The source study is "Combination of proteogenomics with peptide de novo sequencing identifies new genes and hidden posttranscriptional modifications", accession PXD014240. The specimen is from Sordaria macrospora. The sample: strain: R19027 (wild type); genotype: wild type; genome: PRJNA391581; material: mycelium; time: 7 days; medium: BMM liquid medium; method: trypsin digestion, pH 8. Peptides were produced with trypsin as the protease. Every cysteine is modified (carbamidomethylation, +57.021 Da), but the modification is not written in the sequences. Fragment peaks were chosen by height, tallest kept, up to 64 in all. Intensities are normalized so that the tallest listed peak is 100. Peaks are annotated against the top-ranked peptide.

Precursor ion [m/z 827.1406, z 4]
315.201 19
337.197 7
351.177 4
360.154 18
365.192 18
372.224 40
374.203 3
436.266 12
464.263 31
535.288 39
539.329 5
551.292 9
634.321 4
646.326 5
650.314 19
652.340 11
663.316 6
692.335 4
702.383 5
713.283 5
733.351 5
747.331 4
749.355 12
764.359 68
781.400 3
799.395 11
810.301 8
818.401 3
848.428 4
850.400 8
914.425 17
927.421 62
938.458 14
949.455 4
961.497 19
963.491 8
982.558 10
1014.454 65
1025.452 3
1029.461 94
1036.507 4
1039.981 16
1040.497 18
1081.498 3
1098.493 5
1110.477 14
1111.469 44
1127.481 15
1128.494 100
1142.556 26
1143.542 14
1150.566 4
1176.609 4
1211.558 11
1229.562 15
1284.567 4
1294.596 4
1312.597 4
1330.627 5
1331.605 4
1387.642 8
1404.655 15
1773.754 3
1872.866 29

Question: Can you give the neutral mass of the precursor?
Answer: The m/z less the proton mass (1.00728), all multiplied by 4, is 3304.533 Da.

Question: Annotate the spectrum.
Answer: 1128.494 = y10; 1029.461 = b10; 764.359 = y7; 1014.454 = y9; 927.421 = y8; 1111.469 = y10-NH3; 372.224 = y4; 535.288 = y5; 464.263 = b5; 1142.556 = b11; 315.201 = y3; 650.314 = y6; 365.192 = b4; 360.154 = internal PFD; 914.425 = b9; 1039.981 = b20++; 1229.562 = b12; 1110.477 = y10-H2O; 436.266 = a5; 1211.558 = b12-H2O; 799.395 = b8; 652.340 = b7; 551.292 = b6; 1387.642 = b14; 337.197 = a4; 663.316 = internal PFDFGV; 1330.627 = b13; 634.321 = b7-H2O; 1284.567 = y12; 747.331 = y7-NH3; 1312.597 = b13-H2O; 351.177 = internal GGHV; 781.400 = b8-H2O; 374.203 = internal STGK; 1773.754 = y16-NH3

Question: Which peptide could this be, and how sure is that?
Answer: LGGHVSTFDDLSTGKPFDFGVNSYNDYGPAK
Assignment confidence: secure

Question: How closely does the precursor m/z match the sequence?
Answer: The m/z calculates to 827.1401, so the error is +0.6 ppm.